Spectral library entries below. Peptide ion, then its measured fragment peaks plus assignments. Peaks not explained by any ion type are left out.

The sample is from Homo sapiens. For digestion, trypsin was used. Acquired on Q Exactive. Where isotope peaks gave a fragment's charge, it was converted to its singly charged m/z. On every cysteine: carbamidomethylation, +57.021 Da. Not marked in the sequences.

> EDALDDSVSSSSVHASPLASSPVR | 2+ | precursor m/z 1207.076
(175.121 20) "y1",
(185.094 9) "int(SP)",
(187.074 4) "int(DA)",
(245.079 8) "b2",
(256.131 9) "int(ASP)",
(272.124 7) "int(SSP)",
(298.106 9) "b3-H2O",
(300.157 5) "int(DAL)",
(316.115 23) "b3",
(354.216 7) "y3-NH3",
(371.241 7) "y3",
(526.215 6) "b5-H2O",
(545.306 10) "y5",
(616.345 8) "y6",
(659.258 5) "b6",
(728.277 4) "b7-H2O",
(826.484 65) "y8",
(827.344 5) "b8-H2O",
(913.514 56) "y9",
(935.481 4) "y19++",
(984.558 62) "y10",
(1085.061 7) "y22++",
(1121.617 93) "y11",
(1198.076 8) "precursor-H2O++",
(1198.566 20) "precursor-NH3++",
(1220.676 10) "y12",
(1307.718 29) "y13",
(1394.748 17) "y14",
(1429.616 10) "b14",
(1481.779 34) "y15",
(1500.651 7) "b15",
(1550.802 4) "y16-H2O",
(1568.808 100) "y16",
(1667.887 11) "y17",
(1754.901 11) "y18",
(1984.980 8) "y20"
Probability correct: 99%

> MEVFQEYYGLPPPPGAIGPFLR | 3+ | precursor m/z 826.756
(120.082 12) "immonium F",
(136.077 18) "immonium Y",
(167.118 4) "int(PP-CO)",
(175.121 5) "y1",
(183.150 2) "int(LP-CO)",
(195.114 6) "int(PP)",
(211.144 4) "int(LP)",
(226.120 3) "int(PGA)",
(233.096 3) "a2",
(252.135 2) "int(PPG)",
(258.110 2) "int(QE)",
(261.092 8) "b2",
(276.136 5) "int(FQ)",
(360.161 5) "b3",
(405.176 2) "int(FQE)",
(532.325 2) "y4",
(589.354 7) "y5",
(764.328 3) "b6",
(830.491 8) "y8",
(927.548 53) "y9",
(1007.562 3) "y10-NH3",
(1024.600 100) "y10",
(1121.655 51) "y11",
(1147.481 4) "b9",
(1218.707 36) "y12"
Probability correct: 99%

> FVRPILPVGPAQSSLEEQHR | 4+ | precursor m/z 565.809
(120.082 19) "immonium F",
(127.088 20) "int(GP-CO)",
(141.103 8) "int(PA-CO)",
(155.083 26) "int(GP)",
(169.098 10) "int(PA)",
(169.135 33) "int(PV-CO)",
(175.120 26) "y1",
(183.151 11) "int(PI-CO)",
(197.130 9) "int(PV)",
(199.182 10) "int(IL-CO)",
(211.145 7) "int(PI)",
(219.151 6) "a2",
(226.120 14) "int(GPA)",
(227.177 6) "int(IL)",
(254.150 11) "int(PVG)",
(297.159 11) "int(PAQ)",
(312.181 9) "y2",
(354.179 7) "int(GPAQ)",
(403.248 17) "b3",
(440.240 13) "y3",
(500.299 7) "b4",
(548.265 7) "y9-H2O++",
(569.284 22) "y4",
(585.391 53) "a5",
(613.387 59) "b5",
(698.328 29) "y5",
(698.476 59) "a6",
(726.471 100) "b6",
(811.411 19) "y6",
(823.524 6) "b7",
(898.443 33) "y7",
(967.459 10) "y8-H2O",
(979.621 6) "b9",
(985.476 62) "y8",
(1096.514 20) "y9-NH3",
(1113.538 18) "y9",
(1184.574 18) "y10",
(1281.631 16) "y11",
(1338.648 23) "y12",
(1534.760 5) "y14"
Probability correct: 99%